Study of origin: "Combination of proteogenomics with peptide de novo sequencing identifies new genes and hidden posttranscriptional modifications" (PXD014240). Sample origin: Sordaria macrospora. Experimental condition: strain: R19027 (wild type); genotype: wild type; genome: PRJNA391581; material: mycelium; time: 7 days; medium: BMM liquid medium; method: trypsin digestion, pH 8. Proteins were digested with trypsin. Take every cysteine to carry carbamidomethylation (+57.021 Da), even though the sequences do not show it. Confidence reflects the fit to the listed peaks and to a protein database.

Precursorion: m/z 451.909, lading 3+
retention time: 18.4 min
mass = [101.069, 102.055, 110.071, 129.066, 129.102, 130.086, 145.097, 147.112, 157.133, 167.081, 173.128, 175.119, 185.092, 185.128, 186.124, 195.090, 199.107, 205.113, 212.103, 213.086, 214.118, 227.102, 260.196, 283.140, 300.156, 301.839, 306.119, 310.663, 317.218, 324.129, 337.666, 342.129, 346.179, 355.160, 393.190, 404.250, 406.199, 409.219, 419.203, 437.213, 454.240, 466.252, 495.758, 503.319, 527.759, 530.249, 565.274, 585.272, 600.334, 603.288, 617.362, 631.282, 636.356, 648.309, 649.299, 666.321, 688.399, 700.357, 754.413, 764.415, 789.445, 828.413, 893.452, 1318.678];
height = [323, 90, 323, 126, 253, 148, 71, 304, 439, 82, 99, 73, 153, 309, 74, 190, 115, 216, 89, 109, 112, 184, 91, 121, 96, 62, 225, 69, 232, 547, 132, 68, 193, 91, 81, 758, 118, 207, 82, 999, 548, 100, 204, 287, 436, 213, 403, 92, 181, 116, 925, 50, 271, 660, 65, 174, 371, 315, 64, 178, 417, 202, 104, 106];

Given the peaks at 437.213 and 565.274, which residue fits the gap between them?
The separation is 128.061, consistent with glutamine (Q) at residue mass 128.059.

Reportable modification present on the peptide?
No modifications to list.

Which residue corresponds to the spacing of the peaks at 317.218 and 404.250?
The separation is 87.032, consistent with serine (S) at residue mass 87.032.

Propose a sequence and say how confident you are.
HGEIQTANVSGLK (confidence 0.99)

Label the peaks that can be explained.
immonium E	102.055
immonium H	110.071
y(1)-H2O	129.102
y(1)-NH3	130.086
y(1)	147.112
int. NV-CO	186.124
b(2)	195.090
int. NV	214.118
y(2)	260.196
b(5) 2+	283.140
b(3)-H2O	306.119
y(3)	317.218
b(3)	324.129
y(4)	404.250
a(4)	409.219
b(4)-H2O	419.203
b(4)	437.213
y(5)	503.319
b(5)	565.274
y(6)-NH3	600.334
y(6)	617.362
b(6)-H2O	648.309
b(6)-NH3	649.299
b(6)	666.321
y(7)	688.399
y(8)	789.445
Another precursor seems to contribute: LADPEQGIHM[+15.9949]AR (3+), giving y(1) 175.119, b(2) 185.128, b(3) 300.156, y(3) 393.190, y(4) 530.249, y(6) 700.357, y(7) 828.413